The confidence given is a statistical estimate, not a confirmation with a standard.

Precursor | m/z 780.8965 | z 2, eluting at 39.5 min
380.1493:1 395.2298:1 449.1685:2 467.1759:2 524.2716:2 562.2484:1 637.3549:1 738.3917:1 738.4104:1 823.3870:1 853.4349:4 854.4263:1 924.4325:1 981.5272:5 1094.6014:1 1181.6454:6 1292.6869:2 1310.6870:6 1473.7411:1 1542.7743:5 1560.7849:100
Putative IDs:
* SYESLKDTIETFK: 0.99
PTMs: none
Formula: C70H109N15O25
Monoisotopic mass: 1559.7719 Da
Error: +4.2 ppm
Intensity explained: 95%
Backbone bonds with an ion: 10 of 12
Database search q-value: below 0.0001
Precursor neutral mass: 1559.778 Da
Ion assignments: 380.1493 b3, 395.2298 y3, 449.1685 b4-H2O, 467.1759 b4, 524.2716 y4, 562.2484 b5-H2O, 637.3549 y5, 738.4104 y6, 823.3870 b7, 853.4349 y7, 924.4325 b8, 981.5272 y8, 1094.6014 y9, 1181.6454 y10, 1292.6869 y11-H2O, 1310.6870 y11, 1473.7411 y12, 1560.7849 p

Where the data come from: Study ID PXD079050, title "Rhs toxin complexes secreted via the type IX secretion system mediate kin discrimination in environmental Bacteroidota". The origin of the sample is Chryseobacterium nematophagum. Overnight culture supernatants were filtered and proteins precipitated with TCA, then digested with trypsin by FASP. Peptides were run by nanoLC on a C18 Aurora column coupled to a timsTOF HT in DDA-PASEF mode. Proteins were cut into peptides with trypsin. Instrument: timsTOF HT.